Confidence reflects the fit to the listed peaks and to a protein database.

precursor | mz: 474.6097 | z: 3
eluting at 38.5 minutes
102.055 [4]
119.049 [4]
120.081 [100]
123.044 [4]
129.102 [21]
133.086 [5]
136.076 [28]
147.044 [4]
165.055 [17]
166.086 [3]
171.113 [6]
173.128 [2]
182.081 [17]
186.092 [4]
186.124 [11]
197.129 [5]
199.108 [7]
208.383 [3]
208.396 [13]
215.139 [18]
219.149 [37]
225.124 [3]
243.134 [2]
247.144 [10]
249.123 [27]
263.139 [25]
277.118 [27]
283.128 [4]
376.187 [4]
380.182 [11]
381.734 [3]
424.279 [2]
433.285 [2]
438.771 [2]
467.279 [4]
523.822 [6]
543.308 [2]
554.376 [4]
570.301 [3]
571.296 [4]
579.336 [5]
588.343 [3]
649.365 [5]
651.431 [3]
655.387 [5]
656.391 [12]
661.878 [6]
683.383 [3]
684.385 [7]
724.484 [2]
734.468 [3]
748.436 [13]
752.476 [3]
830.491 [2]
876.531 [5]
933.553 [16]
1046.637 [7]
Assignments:
y(1) 182.081
y(2) 283.128
y(3) 380.182
y(5) 649.365
y(6) 748.436
y(7) 876.531
y(7) 2+ 438.771
y(8) 933.553
y(8) 2+ 467.279
y(9) 1046.637
y(9) 2+ 523.822
y(10) 2+ 588.343
y(11) 2+ 661.878
b(2) 247.144
b(3) 376.187
y(10)-H2O 2+ 579.336
a(2) 219.149
internal LG 171.113
internal GK 186.124
internal PT 199.108
internal EL-CO 215.139
internal EL-H2O 225.124
internal EL 243.134
internal FE-CO 249.123
internal FE 277.118
imm E 102.055
imm F 120.081
imm Y 136.076
Best hit: VFELGKVRIPTY, 0.99
Modifications: none | Chemical formula: C68H108N16O17 | Precursor error: -0.4 ppm | Backbone bonds with an ion: 10 of 11 | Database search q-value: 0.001

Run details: Sample: Macrostomum lignano. Conditions of this sample: strain: DV1; material: adhesive footprints. Digestion protease: chymotrypsin. Data were collected with HCD fragmentation on Q Exactive.